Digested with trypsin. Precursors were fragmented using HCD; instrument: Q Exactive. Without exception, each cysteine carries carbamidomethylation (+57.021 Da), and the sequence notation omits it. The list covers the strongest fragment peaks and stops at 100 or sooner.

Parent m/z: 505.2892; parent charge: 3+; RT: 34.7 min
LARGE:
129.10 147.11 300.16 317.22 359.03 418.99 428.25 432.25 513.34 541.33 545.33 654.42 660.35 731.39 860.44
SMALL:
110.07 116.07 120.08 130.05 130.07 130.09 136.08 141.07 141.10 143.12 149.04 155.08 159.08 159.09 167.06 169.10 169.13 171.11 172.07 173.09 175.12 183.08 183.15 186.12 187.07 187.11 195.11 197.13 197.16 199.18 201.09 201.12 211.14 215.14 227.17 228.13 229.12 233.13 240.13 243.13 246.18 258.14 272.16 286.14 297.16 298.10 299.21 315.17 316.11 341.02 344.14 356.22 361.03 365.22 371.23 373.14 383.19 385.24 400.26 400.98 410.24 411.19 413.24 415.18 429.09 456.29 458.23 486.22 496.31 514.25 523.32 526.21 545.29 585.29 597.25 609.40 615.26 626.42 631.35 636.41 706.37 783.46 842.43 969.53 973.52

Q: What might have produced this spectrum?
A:
* KGELLIEADLDAVK: 0.99

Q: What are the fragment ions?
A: 129.10 is y1-H2O | 130.09 is y1-NH3 | 143.12 is internal AV-CO | 147.11 is y1 | 159.08 is internal GE-CO | 169.10 is b2-NH3 | 171.11 is internal AV | 173.09 is internal EA-CO | 183.08 is internal EA-H2O | 186.12 is b2 | 187.07 is internal GE | 199.18 is internal LL-CO | 201.09 is internal EA | 201.12 is internal DL-CO | 215.14 is internal EL-CO | 227.17 is internal LL | 229.12 is internal DL | 243.13 is internal EL | 246.18 is y2 | 286.14 is internal DAV | 297.16 is b3-H2O | 298.10 is internal EAD-H2O | 299.21 is y3-H2O | 300.16 is internal GEL | 315.17 is b3 | 316.11 is internal EAD | 317.22 is y3 | 344.14 is internal DLD | 356.22 is internal ELL | 400.26 is a4 | 410.24 is b4-H2O | 413.24 is internal GELL | 415.18 is internal ADLD | 428.25 is b4 | 432.25 is y4 | 513.34 is a5 | 523.32 is b5-H2O | 541.33 is b5 | 545.33 is y5 | 626.42 is a6 | 636.41 is b6-H2O | 654.42 is b6 | 660.35 is y6 | 731.39 is y7 | 783.46 is b7 | 842.43 is y8-H2O | 860.44 is y8 | 969.53 is b9 | 973.52 is y9

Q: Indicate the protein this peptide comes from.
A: PTS system, glucose subfamily, IIA component (ptbA, C7GD79), residues 124 to 137 (other genes whose proteins hold it: 1).